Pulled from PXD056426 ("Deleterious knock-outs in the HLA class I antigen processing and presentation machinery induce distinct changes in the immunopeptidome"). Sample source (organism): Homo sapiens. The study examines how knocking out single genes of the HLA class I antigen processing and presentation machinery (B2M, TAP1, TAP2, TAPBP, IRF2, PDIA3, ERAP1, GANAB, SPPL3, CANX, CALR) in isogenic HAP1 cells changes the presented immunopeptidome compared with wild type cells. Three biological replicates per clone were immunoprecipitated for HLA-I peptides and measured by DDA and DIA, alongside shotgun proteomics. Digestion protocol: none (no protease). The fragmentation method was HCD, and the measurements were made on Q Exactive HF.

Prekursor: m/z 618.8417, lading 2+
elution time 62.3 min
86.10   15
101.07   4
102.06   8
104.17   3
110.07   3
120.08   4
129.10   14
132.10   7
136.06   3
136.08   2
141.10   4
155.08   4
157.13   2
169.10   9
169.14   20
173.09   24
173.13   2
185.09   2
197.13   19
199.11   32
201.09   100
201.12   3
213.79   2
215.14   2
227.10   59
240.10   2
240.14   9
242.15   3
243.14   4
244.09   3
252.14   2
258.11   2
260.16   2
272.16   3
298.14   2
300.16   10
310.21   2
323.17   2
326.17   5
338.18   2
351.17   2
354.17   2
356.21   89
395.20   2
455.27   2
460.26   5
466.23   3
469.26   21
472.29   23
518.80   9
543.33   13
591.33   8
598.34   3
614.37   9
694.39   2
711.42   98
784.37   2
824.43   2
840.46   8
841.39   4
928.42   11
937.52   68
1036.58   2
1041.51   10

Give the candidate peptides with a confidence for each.
AEVPEPAAPSRL
Conf.: secure
Close rivals: -

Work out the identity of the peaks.
86.10 = imm L/I; 102.06 = imm E; 132.10 = y1; 141.10 = internal PA-CO; 169.10 = internal PA; 169.14 = internal VP-CO; 173.09 = a2; 185.09 = internal PS; 197.13 = internal VP; 199.11 = internal PE-CO; 201.09 = b2; 227.10 = internal PE; 240.14 = internal PAA; 272.16 = a3; 298.14 = internal EPA; 300.16 = b3; 326.17 = internal EVP; 356.21 = y7(2+); 395.20 = internal PEPA; 455.27 = y4-NH3; 460.26 = y9-H2O(2+); 466.23 = internal PEPAA; 469.26 = y9(2+); 472.29 = y4; 518.80 = y10(2+); 543.33 = y5; 614.37 = y6; 694.39 = y7-NH3; 711.42 = y7; 840.46 = y8; 937.52 = y9; 1036.58 = y10